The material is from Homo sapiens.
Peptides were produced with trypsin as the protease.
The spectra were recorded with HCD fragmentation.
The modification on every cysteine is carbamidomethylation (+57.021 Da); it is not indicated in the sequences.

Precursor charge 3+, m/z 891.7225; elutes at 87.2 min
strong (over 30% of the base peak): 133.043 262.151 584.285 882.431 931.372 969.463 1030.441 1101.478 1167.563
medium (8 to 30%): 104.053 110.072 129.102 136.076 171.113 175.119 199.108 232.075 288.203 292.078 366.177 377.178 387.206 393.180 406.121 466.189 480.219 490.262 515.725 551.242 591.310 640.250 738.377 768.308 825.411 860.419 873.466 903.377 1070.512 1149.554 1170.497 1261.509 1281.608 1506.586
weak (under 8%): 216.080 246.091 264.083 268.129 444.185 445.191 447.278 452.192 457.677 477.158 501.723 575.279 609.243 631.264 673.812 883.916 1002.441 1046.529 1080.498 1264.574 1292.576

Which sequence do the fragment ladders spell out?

The precursor at m/z 891.7225, charge 3+, has a neutral mass of 2672.146 Da.

From the C-terminus, the y series, with water plus one proton (19.018) as its origin:
y1 175.119: +156.101 = R
y2 262.151: +87.032 = S
y3 377.178: +115.027 = D
y4 490.262: +113.084 = L/I
y5 591.310: +101.048 = T
y6 738.377: +147.067 = F
y7 825.411: +87.034 = S
y8 882.431: +57.020 = G
y9 969.463: +87.032 = S
y10 1070.512: +101.049 = T
y11 1167.563: +97.051 = P
y12 1281.608: +114.045 = N
From the end of the y ladder to the whole peptide (MH+): 1391.54 = residues not identified by this step

b ladder as read from the N-terminus, with a proton (1.007) as the base:
b? 366.177: +365.170 = residues not identified by this step
b? 480.219: +114.042 = N
b? 640.250: +160.031 = C(+57.02)
b? 768.308: +128.058 = Q
b? 931.372: +163.064 = Y
b? 1030.441: +99.069 = V
b? 1101.478: +71.037 = A
b? 1261.509: +160.031 = C(+57.02)
b? 1506.586: +245.077 = a gap that fits M + N (order open)

b 1261.509 plus y 1281.608 differs from the neutral mass plus two protons by 131.04 = M

These singly charged ions give only part of the sequence: [365.170 Da]NCQYVACMNPTSGSFTLDSR. Mass does not tell L from I, so L stands for either.

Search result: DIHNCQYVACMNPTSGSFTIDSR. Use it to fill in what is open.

DIH weighs 365.170, for the gap of 365.170.
Total: 2672.142 Da calculated, 2672.146 Da from the precursor.

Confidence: 99%
Fragment ions: y_1 at 175.119; y_2 at 262.151; y_3 at 377.178; y_4 at 490.262; y_5 at 591.310; y_6 at 738.377; y_7 at 825.411; y_8 at 882.431; y_9 at 969.463; y_10 at 1070.512; y_11 at 1167.563; y_11^2 at 584.285; y_12 at 1281.608; b_3 at 366.177; b_4 at 480.219; b_5 at 640.250; b_6 at 768.308; b_7 at 931.372; b_7^2 at 466.189; b_8 at 1030.441; b_8^2 at 515.725; b_9 at 1101.478; b_9^2 at 551.242; b_10 at 1261.509; b_10^2 at 631.264; b_12 at 1506.586; y_11-H2O at 1149.554; y_11-H2O^2 at 575.279; y_12-NH3 at 1264.574; b_7-NH3^2 at 457.677; a_7 at 903.377; a_8 at 1002.441; internal-VA at 171.113; internal-PT at 199.108; internal-AC at 232.075; internal-MN at 246.091; internal-CM-CO at 264.083; internal-CM at 292.078; internal-GSFT at 393.180; internal-CMN at 406.121; internal-ACMN at 477.158; M immonium at 104.053; H immonium at 110.072; C(cam) immonium at 133.043; Y immonium at 136.076